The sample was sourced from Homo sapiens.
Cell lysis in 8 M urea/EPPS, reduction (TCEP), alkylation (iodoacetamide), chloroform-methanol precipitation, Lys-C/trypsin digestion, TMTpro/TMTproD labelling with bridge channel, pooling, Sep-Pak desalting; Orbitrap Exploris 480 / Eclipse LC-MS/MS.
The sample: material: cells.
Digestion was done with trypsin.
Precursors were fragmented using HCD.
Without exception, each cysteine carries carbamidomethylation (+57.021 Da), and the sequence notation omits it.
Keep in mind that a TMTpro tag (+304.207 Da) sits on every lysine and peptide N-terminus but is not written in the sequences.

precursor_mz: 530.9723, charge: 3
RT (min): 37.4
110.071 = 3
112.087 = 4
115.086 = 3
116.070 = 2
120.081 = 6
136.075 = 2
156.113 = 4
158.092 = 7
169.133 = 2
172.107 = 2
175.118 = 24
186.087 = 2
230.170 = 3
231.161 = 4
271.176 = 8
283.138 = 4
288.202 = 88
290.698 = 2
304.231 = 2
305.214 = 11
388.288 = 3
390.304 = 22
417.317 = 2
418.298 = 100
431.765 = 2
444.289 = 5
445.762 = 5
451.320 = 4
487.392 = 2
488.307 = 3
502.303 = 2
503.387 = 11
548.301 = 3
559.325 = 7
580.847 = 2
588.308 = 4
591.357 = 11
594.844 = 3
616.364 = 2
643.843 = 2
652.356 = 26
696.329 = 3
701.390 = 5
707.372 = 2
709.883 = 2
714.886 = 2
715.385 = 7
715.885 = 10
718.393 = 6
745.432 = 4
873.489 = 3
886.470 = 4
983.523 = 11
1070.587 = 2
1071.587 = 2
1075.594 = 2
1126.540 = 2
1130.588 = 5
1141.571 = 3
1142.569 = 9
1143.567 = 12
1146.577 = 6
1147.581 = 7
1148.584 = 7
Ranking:
1. RFPGQLNADLR: secure
Mods: only the fixed ones; Chemical formula: C64[13C]7H116N20[15N]2O19; Calculated mass: 1589.8963 Da; Precursor mass error: -0.7 ppm; Cleavages seen: 9 of 10; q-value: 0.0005; Neutral mass: 1589.895 Da; Specificity: one end was not made by the enzyme
Annotation:
immonium R-NH3 112.09
immonium F 120.08
y1-NH3+ 158.09
y1+ 175.12
int GQ 186.09
b1++ 231.16
y2-NH3+ 271.18
int PGQ 283.14
y2+ 288.20
tag ion 305.21
b5++ 445.76
b6++ 502.30
b7++ 559.33
y5+ 588.31
b2-NH3+ 591.36
b8++ 594.84
b9-NH3++ 643.84
b9++ 652.36
y6+ 701.39
b4-NH3+ 745.43
b5-NH3+ 873.49
y8+ 886.47
y9+ 983.52
y10+ 1130.59